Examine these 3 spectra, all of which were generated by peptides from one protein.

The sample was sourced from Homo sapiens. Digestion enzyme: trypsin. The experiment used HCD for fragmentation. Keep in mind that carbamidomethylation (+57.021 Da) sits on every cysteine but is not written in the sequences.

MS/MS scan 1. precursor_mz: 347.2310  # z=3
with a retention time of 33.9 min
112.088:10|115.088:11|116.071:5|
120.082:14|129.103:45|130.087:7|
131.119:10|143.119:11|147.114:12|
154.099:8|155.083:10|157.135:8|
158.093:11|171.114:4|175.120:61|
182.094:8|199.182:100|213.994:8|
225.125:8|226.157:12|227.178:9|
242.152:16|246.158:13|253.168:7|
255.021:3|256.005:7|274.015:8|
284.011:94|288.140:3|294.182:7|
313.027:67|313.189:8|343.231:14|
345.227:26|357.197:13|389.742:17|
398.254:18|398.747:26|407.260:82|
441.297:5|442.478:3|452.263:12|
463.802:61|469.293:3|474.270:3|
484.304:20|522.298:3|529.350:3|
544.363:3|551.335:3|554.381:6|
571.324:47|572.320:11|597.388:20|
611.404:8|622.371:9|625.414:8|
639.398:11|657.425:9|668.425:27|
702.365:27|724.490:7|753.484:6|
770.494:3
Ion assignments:
mz,ion
112.09,immonium R-NH3
143.12,int(VA-CO)
158.09,y1-NH3+
171.11,int(VA)
175.12,y1+
199.18,a2+
227.18,b2+
242.15,int(LQ)
246.16,y2+
313.19,int(LQA)
343.23,y6++
345.23,y3+
398.75,y7-NH3++
407.26,y7++
463.80,y8++
469.29,int(QALR)
484.30,y4-NH3+
597.39,y5-NH3+
668.43,y6-NH3+
Peptide: LLQALRVAR [very high, 99%]

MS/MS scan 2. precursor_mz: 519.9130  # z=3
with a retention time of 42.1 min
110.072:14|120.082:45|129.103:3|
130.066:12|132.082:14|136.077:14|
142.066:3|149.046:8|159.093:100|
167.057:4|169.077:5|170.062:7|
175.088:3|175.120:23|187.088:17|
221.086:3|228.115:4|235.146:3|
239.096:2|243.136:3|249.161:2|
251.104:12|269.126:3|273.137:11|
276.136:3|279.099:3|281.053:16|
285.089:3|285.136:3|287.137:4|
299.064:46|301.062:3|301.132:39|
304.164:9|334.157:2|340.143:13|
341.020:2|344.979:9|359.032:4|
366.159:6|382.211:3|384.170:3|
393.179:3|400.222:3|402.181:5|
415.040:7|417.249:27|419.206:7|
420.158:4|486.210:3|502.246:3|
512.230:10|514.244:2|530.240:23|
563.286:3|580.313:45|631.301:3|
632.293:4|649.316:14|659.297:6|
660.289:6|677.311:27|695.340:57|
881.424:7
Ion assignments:
mz,ion
110.07,immonium H
120.08,immonium F
136.08,immonium Y
142.07,b2-H2O++
159.09,immonium W
175.12,y1+
243.14,int(LE)
251.10,int(N(deam)Y-CO)
273.14,a2+
276.14,int(QF)
279.10,int(N(deam)Y)
287.14,y2-NH3+
301.13,b2+
304.16,y2+
334.16,int(FW)
384.17,b3-H2O+
393.18,int(YTQ)
400.22,y3-NH3+
402.18,b3+
417.25,y3+
502.25,a4+
512.23,b4-H2O+
530.24,b4+
563.29,y4-NH3+
580.31,y4+
649.32,a5+
659.30,b5-H2O+
660.29,b5-NH3+
677.31,b5+
695.34,y5+
881.42,y6+
Peptide: HYTQFWN(deam)YLER [very high, 99%]

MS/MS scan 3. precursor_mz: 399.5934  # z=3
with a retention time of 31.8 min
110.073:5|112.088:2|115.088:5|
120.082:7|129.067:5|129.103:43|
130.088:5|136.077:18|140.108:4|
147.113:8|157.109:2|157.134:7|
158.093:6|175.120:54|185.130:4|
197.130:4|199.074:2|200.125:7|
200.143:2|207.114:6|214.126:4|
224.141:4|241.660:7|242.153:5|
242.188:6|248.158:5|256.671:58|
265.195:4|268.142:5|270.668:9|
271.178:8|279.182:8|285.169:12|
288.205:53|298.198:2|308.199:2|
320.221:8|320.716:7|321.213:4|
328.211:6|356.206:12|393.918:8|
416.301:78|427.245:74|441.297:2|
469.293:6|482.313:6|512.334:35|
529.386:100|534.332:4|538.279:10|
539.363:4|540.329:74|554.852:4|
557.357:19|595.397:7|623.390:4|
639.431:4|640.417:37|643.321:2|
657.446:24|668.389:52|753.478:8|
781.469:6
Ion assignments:
mz,ion
112.09,immonium R-NH3
129.07,b2+
157.11,y1-H2O+
157.13,int(AL-CO)
158.09,y1-NH3+
175.12,y1+
185.13,int(AL)
200.14,y3-NH3++
214.13,b5++
242.15,int(LQ)
242.19,int(LK)
265.20,y4++
268.14,b3-NH3+
270.67,b6++
271.18,y2-NH3+
285.17,b3+
288.21,y2+
320.72,y5-NH3++
328.21,a4+
356.21,b4+
393.92,p-NH3+++
416.30,y3+
427.25,b5+
512.33,a6+
529.39,y4+
540.33,b6+
554.85,y10-NH3++
640.42,y5-NH3+
657.45,y5+
668.39,b7+
753.48,a8+
781.47,b8+
Peptide: AGRAALQLKLR [very high, 99%]

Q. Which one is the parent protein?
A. Tumor necrosis factor receptor superfamily member 6B (TNFRSF6B, O95407).

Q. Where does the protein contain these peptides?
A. HYTQFWNYLER (77-87), AGRAALQLKLR (248-258), LLQALRVAR (276-284).

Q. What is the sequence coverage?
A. They cover 31 of 300 residues (10%).